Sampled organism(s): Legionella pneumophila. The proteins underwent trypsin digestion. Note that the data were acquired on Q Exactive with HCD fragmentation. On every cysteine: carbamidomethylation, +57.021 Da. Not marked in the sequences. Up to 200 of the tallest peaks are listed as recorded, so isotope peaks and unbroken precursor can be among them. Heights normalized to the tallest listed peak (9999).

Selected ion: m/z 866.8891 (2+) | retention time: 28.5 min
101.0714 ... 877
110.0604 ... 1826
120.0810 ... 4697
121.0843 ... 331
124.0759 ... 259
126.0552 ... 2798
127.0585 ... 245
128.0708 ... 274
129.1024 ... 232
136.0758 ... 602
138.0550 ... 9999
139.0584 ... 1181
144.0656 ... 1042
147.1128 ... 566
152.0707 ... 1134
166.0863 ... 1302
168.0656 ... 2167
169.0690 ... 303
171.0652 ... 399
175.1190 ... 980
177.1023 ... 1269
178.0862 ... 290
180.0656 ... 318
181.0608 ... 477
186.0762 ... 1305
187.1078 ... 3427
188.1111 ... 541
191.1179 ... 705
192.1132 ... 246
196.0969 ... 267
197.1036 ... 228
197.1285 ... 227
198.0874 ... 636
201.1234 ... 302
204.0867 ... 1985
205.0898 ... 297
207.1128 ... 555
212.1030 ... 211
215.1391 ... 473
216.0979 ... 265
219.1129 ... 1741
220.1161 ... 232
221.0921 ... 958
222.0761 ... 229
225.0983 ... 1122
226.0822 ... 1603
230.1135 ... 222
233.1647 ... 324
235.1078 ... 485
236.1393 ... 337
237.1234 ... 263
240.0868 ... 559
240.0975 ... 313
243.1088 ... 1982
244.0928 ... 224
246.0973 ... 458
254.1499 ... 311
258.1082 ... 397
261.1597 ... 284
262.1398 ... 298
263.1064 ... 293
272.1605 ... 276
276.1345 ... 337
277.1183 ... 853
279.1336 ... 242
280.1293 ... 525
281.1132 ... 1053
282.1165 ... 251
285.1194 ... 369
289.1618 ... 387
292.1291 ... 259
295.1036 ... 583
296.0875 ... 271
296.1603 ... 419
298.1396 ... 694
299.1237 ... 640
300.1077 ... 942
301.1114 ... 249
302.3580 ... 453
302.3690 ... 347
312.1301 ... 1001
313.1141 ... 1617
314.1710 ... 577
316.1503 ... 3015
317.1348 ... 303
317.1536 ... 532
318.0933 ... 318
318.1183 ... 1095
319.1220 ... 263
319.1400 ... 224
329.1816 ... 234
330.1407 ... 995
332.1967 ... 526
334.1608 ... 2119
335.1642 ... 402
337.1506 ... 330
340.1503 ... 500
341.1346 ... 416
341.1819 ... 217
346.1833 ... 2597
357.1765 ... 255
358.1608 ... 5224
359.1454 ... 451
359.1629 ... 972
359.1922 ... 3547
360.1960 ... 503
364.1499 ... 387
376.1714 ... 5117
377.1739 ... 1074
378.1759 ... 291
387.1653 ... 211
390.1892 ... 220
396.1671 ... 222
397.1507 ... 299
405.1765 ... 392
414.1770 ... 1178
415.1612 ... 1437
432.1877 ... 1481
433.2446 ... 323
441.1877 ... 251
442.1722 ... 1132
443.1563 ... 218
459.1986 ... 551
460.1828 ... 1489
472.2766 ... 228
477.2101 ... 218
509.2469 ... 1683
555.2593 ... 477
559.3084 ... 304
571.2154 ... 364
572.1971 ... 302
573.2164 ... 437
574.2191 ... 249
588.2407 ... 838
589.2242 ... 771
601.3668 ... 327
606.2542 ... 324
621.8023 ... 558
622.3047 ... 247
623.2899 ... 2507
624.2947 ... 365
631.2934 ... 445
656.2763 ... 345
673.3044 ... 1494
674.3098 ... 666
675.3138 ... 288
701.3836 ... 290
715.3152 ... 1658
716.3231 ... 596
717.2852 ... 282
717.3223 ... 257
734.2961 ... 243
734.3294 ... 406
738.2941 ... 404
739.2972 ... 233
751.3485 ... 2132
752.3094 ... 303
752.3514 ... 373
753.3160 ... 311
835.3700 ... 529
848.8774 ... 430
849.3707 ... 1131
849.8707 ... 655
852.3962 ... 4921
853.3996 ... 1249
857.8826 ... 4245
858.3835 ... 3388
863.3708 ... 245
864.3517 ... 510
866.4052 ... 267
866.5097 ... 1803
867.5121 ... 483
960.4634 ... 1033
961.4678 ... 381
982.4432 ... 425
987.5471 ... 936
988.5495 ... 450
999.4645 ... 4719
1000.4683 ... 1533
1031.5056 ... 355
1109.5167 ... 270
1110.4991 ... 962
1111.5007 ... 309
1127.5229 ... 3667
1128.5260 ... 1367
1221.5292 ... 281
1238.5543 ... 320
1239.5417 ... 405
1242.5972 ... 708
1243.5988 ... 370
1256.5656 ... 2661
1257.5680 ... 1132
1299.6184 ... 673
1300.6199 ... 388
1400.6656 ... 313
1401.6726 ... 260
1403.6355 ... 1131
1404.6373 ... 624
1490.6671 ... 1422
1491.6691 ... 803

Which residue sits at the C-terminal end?
Residue: arginine (R).

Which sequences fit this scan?
  QNSFEQFTQNYGNR, near certain

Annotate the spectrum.
175.12 is y1, 289.16 is y2, 346.18 is y3, 509.25 is y4, 623.29 is y5, 751.35 is y6, 852.40 is y7, 999.46 is y8, 1127.52 is y9, 1256.57 is y10, 1403.64 is y11, 1490.67 is y12, 243.11 is b2, 330.14 is b3, 477.21 is b4, 606.25 is b5, 835.37 is y7-NH3, 1109.52 is y9-H2O, 555.26 is y9-H2O^2, 1238.55 is y10-H2O, 1239.54 is y10-NH3, 225.10 is b2-H2O, 226.08 is b2-NH3, 312.13 is b3-H2O, 313.11 is b3-NH3, 459.20 is b4-H2O, 460.18 is b4-NH3, 588.24 is b5-H2O, 589.22 is b5-NH3, 717.29 is b6-NH3, 863.37 is b7-H2O, 864.35 is b7-NH3, 101.07 is a1, 857.88 is precursor-H2O^2, 364.15 is int SFE, 387.17 is int FEQ-H2O, 405.18 is int FEQ, 120.08 is immonium F, 136.08 is immonium Y, 121.08 is immonium F isotope, 624.29 is y5 isotope, 752.35 is y6 isotope, 853.40 is y7 isotope, 858.38 is precursor-H2O^2 isotope, 1000.47 is y8 isotope, 1128.53 is y9 isotope, 1257.57 is y10 isotope, 1404.64 is y11 isotope, 1491.67 is y12 isotope

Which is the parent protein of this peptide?
Tim44-like domain-containing protein (NCTC12000_02818, A0A128NSE3), residues 124 to 137 (shared; other genes: 2).

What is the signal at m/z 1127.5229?
mz=1127.5229; ion=y9; description=the last 9 residues (QFTQNYGNR), charge 1+